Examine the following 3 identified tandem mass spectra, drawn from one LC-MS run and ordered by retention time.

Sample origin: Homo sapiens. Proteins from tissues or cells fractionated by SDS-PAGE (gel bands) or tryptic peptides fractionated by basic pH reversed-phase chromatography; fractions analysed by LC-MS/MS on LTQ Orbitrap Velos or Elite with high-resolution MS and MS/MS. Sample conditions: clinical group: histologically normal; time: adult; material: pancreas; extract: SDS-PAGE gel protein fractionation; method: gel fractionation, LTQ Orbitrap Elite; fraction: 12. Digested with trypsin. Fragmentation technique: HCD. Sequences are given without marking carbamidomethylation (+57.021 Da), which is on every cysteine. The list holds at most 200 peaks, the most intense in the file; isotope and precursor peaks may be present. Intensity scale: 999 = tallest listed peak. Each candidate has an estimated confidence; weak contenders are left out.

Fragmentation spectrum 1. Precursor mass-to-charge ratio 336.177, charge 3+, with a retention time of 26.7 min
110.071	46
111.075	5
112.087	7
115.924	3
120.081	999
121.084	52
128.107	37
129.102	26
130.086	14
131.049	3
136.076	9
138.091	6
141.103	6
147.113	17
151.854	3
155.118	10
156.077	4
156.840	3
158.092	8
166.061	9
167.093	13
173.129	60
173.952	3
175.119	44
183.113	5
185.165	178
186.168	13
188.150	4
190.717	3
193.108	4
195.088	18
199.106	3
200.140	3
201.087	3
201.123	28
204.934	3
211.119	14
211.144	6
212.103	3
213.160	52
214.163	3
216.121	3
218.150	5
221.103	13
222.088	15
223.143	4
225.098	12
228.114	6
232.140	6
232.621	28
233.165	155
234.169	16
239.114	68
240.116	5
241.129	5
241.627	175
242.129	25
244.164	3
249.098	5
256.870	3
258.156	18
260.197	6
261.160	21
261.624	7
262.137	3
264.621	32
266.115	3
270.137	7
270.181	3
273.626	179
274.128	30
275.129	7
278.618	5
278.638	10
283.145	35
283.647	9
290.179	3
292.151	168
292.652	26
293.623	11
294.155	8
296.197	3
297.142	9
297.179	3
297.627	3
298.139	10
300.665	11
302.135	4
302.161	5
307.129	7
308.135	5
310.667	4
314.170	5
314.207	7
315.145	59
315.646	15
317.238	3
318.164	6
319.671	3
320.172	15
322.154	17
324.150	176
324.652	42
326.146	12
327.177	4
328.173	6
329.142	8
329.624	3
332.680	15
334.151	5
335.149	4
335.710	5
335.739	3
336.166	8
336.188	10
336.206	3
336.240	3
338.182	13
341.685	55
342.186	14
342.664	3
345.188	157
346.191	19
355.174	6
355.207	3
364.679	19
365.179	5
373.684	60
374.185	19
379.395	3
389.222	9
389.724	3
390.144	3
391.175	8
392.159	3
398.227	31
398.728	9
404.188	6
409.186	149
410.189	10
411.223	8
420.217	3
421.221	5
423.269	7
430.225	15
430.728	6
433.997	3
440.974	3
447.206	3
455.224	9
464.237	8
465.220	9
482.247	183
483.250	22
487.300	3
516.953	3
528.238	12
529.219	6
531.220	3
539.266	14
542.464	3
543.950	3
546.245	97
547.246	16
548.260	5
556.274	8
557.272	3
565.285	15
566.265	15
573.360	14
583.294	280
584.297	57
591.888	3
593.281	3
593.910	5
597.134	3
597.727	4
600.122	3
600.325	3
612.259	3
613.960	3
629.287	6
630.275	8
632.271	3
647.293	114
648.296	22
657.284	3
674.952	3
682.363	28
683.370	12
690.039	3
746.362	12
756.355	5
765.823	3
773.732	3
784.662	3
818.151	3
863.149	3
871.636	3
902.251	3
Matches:
#1 FLVTHSM(ox)R (0.99)
Mods: oxidation on M7
Fragment ions: {"120.081": "imm. F", "583.294": "y5-CH4SO", "482.247": "y4-CH4SO", "273.626": "y4^2", "185.165": "int(LV-CO)", "324.150": "y5^2", "241.627": "y4-CH4SO^2", "292.151": "y5-CH4SO^2", "345.188": "y3-CH4SO", "233.165": "a2", "409.186": "y3", "647.293": "y5", "546.245": "y4", "239.114": "int(TH)", "373.684": "y6^2", "173.129": "int(VT-CO)", "315.145": "y5-H2O^2", "584.297": "y5-CH4SO isotope", "341.685": "y6-CH4SO^2", "213.160": "int(LV)", "121.084": "imm. F isotope", "110.071": "imm. H", "175.119": "y1", "324.652": "y5^2 isotope", "264.621": "y4-H2O^2", "398.227": "y7-CH4SO^2", "274.128": "y4^2 isotope", "201.123": "int(VT)", "682.363": "y6-CH4SO", "292.652": "y5-CH4SO^2 isotope", "242.129": "y4-CH4SO^2 isotope", "483.250": "y4-CH4SO isotope", "648.296": "y5 isotope", "261.160": "b2", "346.191": "y3-CH4SO isotope", "374.185": "y6^2 isotope", "364.679": "y6-H2O^2", "258.156": "y2-CH4SO", "322.154": "y2", "547.246": "y4 isotope", "234.169": "a2 isotope", "430.225": "y7^2", "320.172": "int(VTH-H2O)", "315.646": "y5-H2O^2 isotope", "342.186": "y6-CH4SO^2 isotope", "211.119": "int(TH-CO)", "338.182": "int(VTH)", "186.168": "int(LV-CO) isotope", "221.103": "int(TH-H2O)", "746.362": "y6", "528.238": "y4-H2O", "326.146": "int(THS)", "683.370": "y6-CH4SO isotope", "225.098": "int(HS)", "410.189": "y3 isotope", "398.728": "y7-CH4SO^2 isotope", "158.092": "y1-NH3", "391.175": "y3-H2O", "314.207": "int(LVT)", "112.087": "imm. R-NH3", "430.728": "y7^2 isotope", "629.287": "y5-H2O", "529.219": "y4-NH3", "421.221": "y7-H2O^2", "240.116": "int(TH) isotope", "111.075": "imm. H isotope", "183.113": "int(VT-H2O)", "308.135": "int(THS-H2O)", "365.179": "y6-H2O^2 isotope", "214.163": "int(LV) isotope", "392.159": "y3-NH3", "296.197": "int(LVT-H2O)"}

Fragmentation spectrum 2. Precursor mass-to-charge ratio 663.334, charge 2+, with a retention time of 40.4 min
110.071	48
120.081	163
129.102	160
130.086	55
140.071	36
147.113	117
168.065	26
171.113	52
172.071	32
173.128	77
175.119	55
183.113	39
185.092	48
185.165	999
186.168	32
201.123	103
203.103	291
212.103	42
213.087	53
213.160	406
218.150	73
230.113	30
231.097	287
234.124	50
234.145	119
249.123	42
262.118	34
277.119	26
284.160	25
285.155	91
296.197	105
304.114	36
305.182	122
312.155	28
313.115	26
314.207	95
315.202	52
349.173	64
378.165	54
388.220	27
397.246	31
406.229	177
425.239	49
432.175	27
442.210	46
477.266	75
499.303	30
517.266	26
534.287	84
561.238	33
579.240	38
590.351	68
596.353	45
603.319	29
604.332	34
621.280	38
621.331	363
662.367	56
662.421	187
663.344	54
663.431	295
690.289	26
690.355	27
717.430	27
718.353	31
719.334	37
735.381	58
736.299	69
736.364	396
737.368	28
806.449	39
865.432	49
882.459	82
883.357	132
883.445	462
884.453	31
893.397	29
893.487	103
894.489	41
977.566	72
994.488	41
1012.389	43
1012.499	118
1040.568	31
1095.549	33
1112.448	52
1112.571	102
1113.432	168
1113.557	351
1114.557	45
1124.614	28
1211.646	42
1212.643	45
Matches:
#1 LVTEFN(deam)SQTSAK (0.99)
Mods: deamidation on N6
Fragment ions: {"185.165": "a2", "213.160": "b2", "406.229": "y4", "120.081": "imm. F", "129.102": "y1-H2O", "305.182": "y3", "147.113": "y1", "296.197": "b3-H2O", "201.123": "y2-NH3", "314.207": "b3", "534.287": "y5", "218.150": "y2", "130.086": "y1-NH3", "378.165": "int(TEF)", "425.239": "b4-H2O", "442.210": "y8^2", "186.168": "a2 isotope", "432.175": "int(N(deam)SQT)", "388.220": "y4-H2O", "517.266": "y5-NH3"}

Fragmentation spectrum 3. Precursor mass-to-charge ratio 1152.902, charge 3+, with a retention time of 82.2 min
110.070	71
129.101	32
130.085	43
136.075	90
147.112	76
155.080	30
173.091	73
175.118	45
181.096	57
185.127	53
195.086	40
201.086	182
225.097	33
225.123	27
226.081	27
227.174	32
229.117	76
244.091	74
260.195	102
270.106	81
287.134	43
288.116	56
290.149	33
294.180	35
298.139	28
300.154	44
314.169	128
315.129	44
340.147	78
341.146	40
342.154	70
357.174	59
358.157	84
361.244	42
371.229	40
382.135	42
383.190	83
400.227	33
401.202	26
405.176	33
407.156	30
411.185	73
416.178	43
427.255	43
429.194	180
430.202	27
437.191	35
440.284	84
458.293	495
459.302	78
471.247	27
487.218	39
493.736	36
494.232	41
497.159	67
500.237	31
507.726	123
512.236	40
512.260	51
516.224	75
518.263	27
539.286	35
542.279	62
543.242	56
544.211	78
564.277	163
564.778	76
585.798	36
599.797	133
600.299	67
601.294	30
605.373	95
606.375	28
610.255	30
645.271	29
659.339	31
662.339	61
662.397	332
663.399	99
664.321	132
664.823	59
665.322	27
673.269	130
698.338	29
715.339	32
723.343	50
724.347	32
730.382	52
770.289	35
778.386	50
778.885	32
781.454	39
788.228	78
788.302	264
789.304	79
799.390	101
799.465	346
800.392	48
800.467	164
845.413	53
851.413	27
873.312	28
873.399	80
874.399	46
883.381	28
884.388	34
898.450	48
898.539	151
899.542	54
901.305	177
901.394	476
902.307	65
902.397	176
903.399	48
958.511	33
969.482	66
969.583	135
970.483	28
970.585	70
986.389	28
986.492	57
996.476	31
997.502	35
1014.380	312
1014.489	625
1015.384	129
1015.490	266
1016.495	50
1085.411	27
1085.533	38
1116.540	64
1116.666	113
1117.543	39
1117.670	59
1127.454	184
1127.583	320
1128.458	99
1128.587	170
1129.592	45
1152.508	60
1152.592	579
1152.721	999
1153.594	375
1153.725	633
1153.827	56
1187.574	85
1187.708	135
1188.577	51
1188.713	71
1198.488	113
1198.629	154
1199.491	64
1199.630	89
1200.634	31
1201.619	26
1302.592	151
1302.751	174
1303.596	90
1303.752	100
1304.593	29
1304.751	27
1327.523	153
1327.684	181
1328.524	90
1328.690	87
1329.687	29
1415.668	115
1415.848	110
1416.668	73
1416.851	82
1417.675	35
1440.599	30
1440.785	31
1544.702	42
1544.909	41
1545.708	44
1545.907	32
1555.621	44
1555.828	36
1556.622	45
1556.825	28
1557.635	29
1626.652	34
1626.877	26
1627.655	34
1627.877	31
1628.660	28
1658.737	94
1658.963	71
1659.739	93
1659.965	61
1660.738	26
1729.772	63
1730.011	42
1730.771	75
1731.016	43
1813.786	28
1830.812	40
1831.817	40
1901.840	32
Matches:
#1 YQDHEDIIIAELDATANELDAFAVHGFPTLK (0.90)
Mods: none
Fragment ions: {"458.293": "y4", "799.465": "y7", "662.397": "y6", "788.302": "b6", "800.467": "y7 isotope", "564.277": "b9^2", "599.797": "b10^2", "664.321": "b11^2", "673.269": "b5", "507.726": "b8^2", "260.195": "y2", "663.399": "y6 isotope", "605.373": "y5", "136.075": "imm. Y", "440.284": "y4-H2O", "789.304": "b6 isotope", "544.211": "b4", "564.778": "b9^2 isotope", "147.112": "y1", "516.224": "a4", "110.070": "imm. H", "600.299": "b10^2 isotope", "664.823": "b11^2 isotope", "315.129": "int(ANE)", "300.154": "int(LDA)", "287.134": "int(TAN)", "416.178": "int(TANE)", "130.085": "y1-NH3", "427.255": "int(IIAE)", "382.135": "int(DHE)", "361.244": "y3", "781.454": "y7-H2O", "294.180": "y5-H2O^2", "770.289": "b6-H2O", "290.149": "int(AFA)", "400.227": "y7^2", "405.176": "int(DAFA)", "129.101": "y1-H2O", "407.156": "b3", "606.375": "y5 isotope", "471.247": "int(EDII)", "665.322": "b11^2 2nd isotope", "401.202": "int(LDAT)"}